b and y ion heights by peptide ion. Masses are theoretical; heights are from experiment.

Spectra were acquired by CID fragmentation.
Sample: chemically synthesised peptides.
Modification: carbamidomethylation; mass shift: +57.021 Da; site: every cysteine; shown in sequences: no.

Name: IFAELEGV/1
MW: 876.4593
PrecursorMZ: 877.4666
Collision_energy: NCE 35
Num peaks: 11
261.160 1 b2
304.150 1 y3
332.197 2 b3
417.234 7 y4
461.239 31 b4
546.277 20 y5
574.324 33 b5
617.314 12 y6
703.366 100 b6
760.388 40 b7
764.383 1 y7

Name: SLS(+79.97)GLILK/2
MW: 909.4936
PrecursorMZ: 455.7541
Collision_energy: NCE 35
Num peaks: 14
147.113 6 y1
201.123 33 b2
243.686 2 y4++
260.197 14 y2
368.122 6 b3
373.281 12 y3
412.238 12 y7++
425.143 2 b4
486.365 2 y4
538.227 4 b5
543.386 16 y5
651.311 4 b6
710.385 100 y6
764.395 3 b7

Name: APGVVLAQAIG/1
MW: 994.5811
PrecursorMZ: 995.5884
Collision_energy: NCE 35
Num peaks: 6
424.255 2 b5
537.340 9 b6
608.377 11 b7
736.435 21 b8
807.472 42 b9
920.556 100 b10

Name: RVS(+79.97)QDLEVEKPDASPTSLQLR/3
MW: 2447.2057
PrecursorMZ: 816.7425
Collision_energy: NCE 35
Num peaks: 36
256.177 3 b2
288.203 1 y2
407.743 2 y7++
416.262 3 y3
454.697 2 b7++
486.777 2 y9++
529.346 2 y4
551.234 2 b4
568.753 14 b9++
592.817 26 y11++
616.378 3 y5
632.800 6 b10++
656.865 19 y12++
666.261 12 b5
681.327 11 b11++
717.425 3 y6
721.386 4 y13++
738.840 6 b12++
770.920 15 y14++
774.359 16 b13++
835.441 3 y15++
891.983 9 y16++
901.510 21 y8
908.387 22 b7
949.497 6 y17++
972.547 28 y9
1007.456 18 b8
1013.526 6 y18++
1016.983 10 b18++
1087.574 8 y10
1097.025 6 y19++
1136.498 33 b9
1137.554 19 b20++
1184.627 100 y11
1264.593 6 b10
1312.722 2 y12

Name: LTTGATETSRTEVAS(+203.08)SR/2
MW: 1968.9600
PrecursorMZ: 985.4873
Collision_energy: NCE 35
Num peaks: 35
373.208 1 b4
444.245 2 b5
509.762 2 b10++
545.293 1 b6
552.262 3 y3
554.783 1 y8++
598.299 5 y9++
623.299 7 y4
624.807 2 b12++
648.823 44 y10++
674.336 3 b7
709.860 1 b14++
713.344 8 y11++
722.368 56 y5
763.868 6 y12++
775.383 2 b8
799.387 6 y13++
827.898 11 y14++
851.411 12 y6
854.915 1 b15++
862.415 100 b9
878.421 12 y15++
898.431 2 b16++
928.945 5 y16++
952.458 18 y7
1018.516 14 b10
1108.559 1 y8
1119.564 7 b11
1195.591 3 y9
1248.607 68 b12
1296.639 5 y10
1347.675 17 b13
1418.712 16 b14
1708.824 3 b15
1795.856 9 b16

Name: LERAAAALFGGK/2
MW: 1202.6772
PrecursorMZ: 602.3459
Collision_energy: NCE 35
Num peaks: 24
243.134 8 b2
261.156 39 y3
296.676 4 y6++
332.195 1 y7++
342.195 1 b7++
398.737 2 b8++
408.224 100 y4
470.272 2 b4
472.272 70 b9++
481.283 3 y10++
500.782 3 b10++
521.308 30 y5
529.293 6 b11++
541.309 2 b5
545.804 96 y11++
592.345 36 y6
612.346 11 b6
663.382 2 y7
683.383 23 b7
796.468 79 b8
943.536 93 b9
961.558 10 y10
1057.579 15 b11
1090.600 5 y11

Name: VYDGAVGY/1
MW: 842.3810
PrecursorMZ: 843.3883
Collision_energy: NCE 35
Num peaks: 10
338.171 5 y3
378.166 10 b3
409.208 2 y4
435.187 4 b4
466.230 2 y5
506.225 45 b5
581.257 10 y6
605.293 100 b6
662.314 46 b7
744.320 2 y7

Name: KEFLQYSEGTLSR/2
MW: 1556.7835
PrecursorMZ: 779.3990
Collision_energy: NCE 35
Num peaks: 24
258.145 7 b2
262.151 3 y2
375.235 5 y3
405.213 6 b3
476.283 3 y4
518.297 13 b4
533.304 33 y5
646.356 11 b5
650.830 1 y11++
662.347 16 y6
715.352 5 y12++
749.379 68 y7
809.419 14 b6
896.451 5 b7
912.442 100 y8
1025.494 13 b8
1040.501 68 y9
1082.515 2 b9
1153.585 33 y10
1183.563 2 b10
1296.647 3 b11
1300.653 43 y11
1383.679 3 b12
1429.696 26 y12

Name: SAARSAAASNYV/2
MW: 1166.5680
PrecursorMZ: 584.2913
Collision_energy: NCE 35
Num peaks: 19
281.150 7 y2
386.215 4 b4
395.193 4 y3
444.220 5 b10++
469.738 1 y9++
473.247 2 b5
482.225 17 y4
505.257 3 y10++
525.752 100 b11++
540.775 3 y11++
544.284 8 b6
553.262 11 y5
615.321 11 b7
624.299 3 y6
686.358 24 b8
773.390 9 b9
782.368 2 y8
887.433 16 b10
1050.496 1 b11